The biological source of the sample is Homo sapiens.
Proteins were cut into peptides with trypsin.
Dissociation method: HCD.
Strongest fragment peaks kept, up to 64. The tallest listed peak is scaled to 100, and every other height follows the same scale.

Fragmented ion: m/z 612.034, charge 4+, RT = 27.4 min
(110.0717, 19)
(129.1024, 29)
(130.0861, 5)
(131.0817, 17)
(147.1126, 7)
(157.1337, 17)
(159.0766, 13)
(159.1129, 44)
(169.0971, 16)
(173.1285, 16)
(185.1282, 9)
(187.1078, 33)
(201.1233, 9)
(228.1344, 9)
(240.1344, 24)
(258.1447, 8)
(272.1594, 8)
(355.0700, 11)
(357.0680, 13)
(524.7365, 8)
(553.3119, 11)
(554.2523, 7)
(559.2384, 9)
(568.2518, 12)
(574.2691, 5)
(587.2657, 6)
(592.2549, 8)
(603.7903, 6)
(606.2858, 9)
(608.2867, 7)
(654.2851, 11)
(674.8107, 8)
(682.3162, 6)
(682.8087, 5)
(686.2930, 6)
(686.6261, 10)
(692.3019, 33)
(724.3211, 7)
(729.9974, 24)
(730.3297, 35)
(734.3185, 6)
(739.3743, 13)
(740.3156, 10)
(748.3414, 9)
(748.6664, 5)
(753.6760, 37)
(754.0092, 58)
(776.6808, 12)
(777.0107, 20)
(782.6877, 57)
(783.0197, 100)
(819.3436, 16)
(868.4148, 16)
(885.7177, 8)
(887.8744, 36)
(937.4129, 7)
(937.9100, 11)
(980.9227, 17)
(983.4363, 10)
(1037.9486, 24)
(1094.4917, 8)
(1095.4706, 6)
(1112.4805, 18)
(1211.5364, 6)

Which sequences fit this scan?
VSALNSVHC[Carbamidomethyl]EHVEDEGESRYK
Confidence: 99%

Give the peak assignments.
147.11 y1, 553.31 y4, 739.37 y6, 868.41 y7, 983.44 y8, 1112.48 y9, 606.29 y10^2, 674.81 y11^2, 819.34 y13^2, 887.87 y14^2, 592.25 y14^3, 937.41 y15^2, 980.92 y16^2, 654.29 y16^3, 1037.95 y17^2, 692.30 y17^3, 1094.49 y18^2, 730.00 y18^3, 753.68 y19^3, 782.69 y20^3, 587.27 y20^4, 187.11 b2, 258.14 b3, 129.10 y1-H2O, 130.09 y1-NH3, 1095.47 y9-NH3, 730.33 y12-H2O^2, 169.10 b2-H2O, 240.13 b3-H2O, 937.91 b17-H2O^2, 159.11 a2, 131.08 internal SA-CO, 157.13 internal AL-CO, 159.08 internal SA, 185.13 internal AL, 228.13 internal LN, 272.16 internal SAL, 110.07 immonium H, 754.01 y19^3+i, 783.02 y20^3+i